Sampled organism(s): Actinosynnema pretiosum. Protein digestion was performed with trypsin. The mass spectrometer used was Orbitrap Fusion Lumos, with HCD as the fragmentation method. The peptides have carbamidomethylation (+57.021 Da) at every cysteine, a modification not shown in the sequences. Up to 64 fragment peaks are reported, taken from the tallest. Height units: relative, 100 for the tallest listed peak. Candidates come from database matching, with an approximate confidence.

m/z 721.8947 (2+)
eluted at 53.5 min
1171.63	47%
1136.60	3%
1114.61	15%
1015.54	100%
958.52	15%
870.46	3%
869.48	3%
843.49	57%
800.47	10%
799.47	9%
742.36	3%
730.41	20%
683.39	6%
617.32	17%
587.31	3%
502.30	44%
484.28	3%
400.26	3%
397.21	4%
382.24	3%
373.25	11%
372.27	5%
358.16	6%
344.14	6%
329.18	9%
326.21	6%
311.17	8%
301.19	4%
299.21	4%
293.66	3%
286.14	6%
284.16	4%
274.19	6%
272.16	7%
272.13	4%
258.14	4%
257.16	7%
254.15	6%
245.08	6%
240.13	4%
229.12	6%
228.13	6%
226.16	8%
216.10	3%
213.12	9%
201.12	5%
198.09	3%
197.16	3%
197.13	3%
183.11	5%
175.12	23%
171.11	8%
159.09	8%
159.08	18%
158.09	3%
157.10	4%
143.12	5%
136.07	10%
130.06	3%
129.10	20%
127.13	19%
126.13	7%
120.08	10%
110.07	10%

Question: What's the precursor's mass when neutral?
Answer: It comes to 1441.775 Da, via (m/z − 1.00728) × 2.

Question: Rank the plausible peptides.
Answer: TGLGVGDLLDEVVR
Certainty: 99%

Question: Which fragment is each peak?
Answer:
- 129.10: internal GV-CO
- 143.12: internal GL-CO
- 157.10: internal GV
- 158.09: y1-NH3
- 159.08: b2
- 171.11: internal GL
- 175.12: y1
- 201.12: internal DL-CO
- 228.13: internal GLG
- 229.12: internal DL
- 245.08: internal DE
- 254.15: b3-H2O
- 257.16: y2-NH3
- 272.16: b3
- 274.19: y2
- 286.14: internal GDL
- 301.19: a4
- 311.17: b4-H2O
- 329.18: b4
- 344.14: internal DEV
- 358.16: internal LDE
- 373.25: y3
- 484.28: y4-H2O
- 502.30: y4
- 617.32: y5
- 730.41: y6
- 843.49: y7
- 958.52: y8
- 1015.54: y9
- 1114.61: y10
- 1171.63: y11